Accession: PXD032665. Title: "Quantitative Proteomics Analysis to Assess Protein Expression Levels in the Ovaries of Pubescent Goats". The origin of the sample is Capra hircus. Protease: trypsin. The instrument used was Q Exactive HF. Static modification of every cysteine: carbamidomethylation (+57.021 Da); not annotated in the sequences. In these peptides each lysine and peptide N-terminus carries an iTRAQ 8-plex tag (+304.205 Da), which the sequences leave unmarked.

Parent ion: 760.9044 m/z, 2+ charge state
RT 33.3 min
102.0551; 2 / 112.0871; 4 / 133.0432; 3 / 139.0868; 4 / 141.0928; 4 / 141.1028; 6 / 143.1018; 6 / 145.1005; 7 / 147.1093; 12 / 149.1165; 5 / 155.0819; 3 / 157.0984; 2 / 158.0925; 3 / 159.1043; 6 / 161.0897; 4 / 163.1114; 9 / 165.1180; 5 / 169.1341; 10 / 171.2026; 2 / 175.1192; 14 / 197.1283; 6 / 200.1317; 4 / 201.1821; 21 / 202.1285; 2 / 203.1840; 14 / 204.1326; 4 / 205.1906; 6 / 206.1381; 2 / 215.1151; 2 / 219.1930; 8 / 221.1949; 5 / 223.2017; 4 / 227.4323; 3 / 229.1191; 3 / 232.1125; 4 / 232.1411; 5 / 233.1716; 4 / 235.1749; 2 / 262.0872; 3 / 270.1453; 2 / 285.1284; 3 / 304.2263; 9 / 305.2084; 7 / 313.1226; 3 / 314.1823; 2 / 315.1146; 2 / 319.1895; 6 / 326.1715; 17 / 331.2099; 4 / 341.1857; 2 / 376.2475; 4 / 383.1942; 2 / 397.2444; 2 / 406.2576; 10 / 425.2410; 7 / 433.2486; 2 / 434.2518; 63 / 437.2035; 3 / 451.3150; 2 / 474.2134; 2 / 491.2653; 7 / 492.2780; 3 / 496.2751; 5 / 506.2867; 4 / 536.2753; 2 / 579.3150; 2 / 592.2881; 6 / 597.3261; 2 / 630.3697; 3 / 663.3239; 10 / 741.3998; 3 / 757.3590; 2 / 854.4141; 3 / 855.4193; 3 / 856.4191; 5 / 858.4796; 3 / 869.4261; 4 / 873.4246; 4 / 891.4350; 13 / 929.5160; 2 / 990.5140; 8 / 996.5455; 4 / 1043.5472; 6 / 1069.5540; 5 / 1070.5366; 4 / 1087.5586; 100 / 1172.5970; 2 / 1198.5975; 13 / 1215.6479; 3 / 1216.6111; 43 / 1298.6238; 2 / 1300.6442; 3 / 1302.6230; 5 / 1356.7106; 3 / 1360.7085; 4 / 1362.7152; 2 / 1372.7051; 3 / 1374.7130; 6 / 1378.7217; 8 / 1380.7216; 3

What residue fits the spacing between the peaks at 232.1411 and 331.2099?
Subtraction gives 99.0688, which matches the residue mass of valine (V) (99.0684).

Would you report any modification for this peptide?
Negative.

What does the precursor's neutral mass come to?
1519.794 Da [(m/z − 1.00728) × 2].

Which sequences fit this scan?
EPVEVATCVGR, probability 99%

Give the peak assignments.
102.0551 (immonium E) | 112.0871 (immonium R-NH3) | 133.0432 (immonium C(cam)) | 158.0925 (y1-NH3+) | 175.1192 (y1+) | 215.1151 (y2-NH3+) | 232.1411 (y2+) | 314.1823 (y3-NH3+) | 326.1715 (internal PVE) | 331.2099 (y3+) | 406.2576 (a1+) | 425.2410 (internal PVEV) | 434.2518 (b1+) | 474.2134 (y4-NH3+) | 496.2751 (internal PVEVA) | 592.2881 (y5+) | 597.3261 (internal PVEVAT) | 630.3697 (b3+) | 663.3239 (y6+) | 741.3998 (b4-H2O+) | 858.4796 (b5+) | 873.4246 (y8-H2O+) | 891.4350 (y8+) | 929.5160 (b6+) | 990.5140 (y9+) | 1069.5540 (y10-H2O+) | 1070.5366 (y10-NH3+) | 1087.5586 (y10+) | 1172.5970 (b8-H2O+)

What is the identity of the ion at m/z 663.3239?
At m/z 663.3239 the ion is y6+, which denotes the last 6 residues (ATCVGR), charge 1+.

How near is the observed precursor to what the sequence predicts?
From the calculated m/z, 760.9058, an error of -1.9 ppm follows.

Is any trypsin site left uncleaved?
No.

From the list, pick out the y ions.
y1, y2, y3, y5, y6, y8, y9 and y10.